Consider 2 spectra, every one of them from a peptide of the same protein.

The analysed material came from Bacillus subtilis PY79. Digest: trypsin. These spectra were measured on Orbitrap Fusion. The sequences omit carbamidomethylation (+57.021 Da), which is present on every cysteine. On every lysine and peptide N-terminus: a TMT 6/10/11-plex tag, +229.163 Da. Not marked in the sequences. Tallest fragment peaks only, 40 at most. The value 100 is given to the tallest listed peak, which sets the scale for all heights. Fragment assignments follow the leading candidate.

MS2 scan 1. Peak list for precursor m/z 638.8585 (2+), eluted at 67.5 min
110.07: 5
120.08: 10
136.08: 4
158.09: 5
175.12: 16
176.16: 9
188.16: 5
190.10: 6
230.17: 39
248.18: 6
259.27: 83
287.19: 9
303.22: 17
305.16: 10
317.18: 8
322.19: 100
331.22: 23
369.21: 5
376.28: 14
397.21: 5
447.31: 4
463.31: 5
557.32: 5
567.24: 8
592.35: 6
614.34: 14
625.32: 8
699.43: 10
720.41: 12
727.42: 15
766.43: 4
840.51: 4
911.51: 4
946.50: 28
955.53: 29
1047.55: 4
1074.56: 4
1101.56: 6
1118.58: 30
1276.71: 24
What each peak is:
y1	175.12
y2	322.19
y6	720.41
y8	946.50
b1	331.22
b3	557.32
b4	614.34
b5	727.42
b6	840.51
b7	955.53
y1-NH3	158.09
y2-NH3	305.16
a1	303.22
a5	699.43
precursor	1276.71
internal-PEGL	397.21
internal-PEGLLD	625.32
Imm-F	120.08
intact tag	230.17
Proposed peptides: {"TPEGLLDFR": "99%"}

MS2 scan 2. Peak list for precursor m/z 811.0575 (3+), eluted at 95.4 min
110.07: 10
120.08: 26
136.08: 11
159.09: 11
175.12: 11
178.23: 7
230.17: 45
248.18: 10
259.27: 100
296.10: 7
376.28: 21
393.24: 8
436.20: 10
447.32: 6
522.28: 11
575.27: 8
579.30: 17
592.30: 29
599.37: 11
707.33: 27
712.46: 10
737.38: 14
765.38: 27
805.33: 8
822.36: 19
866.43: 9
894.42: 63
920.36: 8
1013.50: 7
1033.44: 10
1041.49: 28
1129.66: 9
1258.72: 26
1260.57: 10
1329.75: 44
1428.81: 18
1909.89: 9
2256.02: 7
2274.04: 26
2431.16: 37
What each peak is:
y1	175.12
y3	436.20
y4	592.30
y5	707.33
y6	822.36
y9++	575.27
y16	1909.89
b1	393.24
b2	522.28
b3	579.30
b4	765.38
b5	894.42
b6	1041.49
y6-NH3	805.33
y7-NH3	920.36
y8-NH3	1033.44
y11-NH3	1260.57
a4	737.38
a5	866.43
a6	1013.50
precursor	2431.16
Imm-F	120.08
Imm-Y	136.08
Imm-W	159.09
intact tag	230.17
Proposed peptides: {"YEGWEFLGAVLDDDRTCR": "99%"}

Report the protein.
Succinate dehydrogenase flavoprotein subunit (sdhA, P08065).

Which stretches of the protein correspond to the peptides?
TPEGLLDFR (106-114), YEGWEFLGAVLDDDRTCR (155-172).

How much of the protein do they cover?
Covered residues: 27/586 (5%).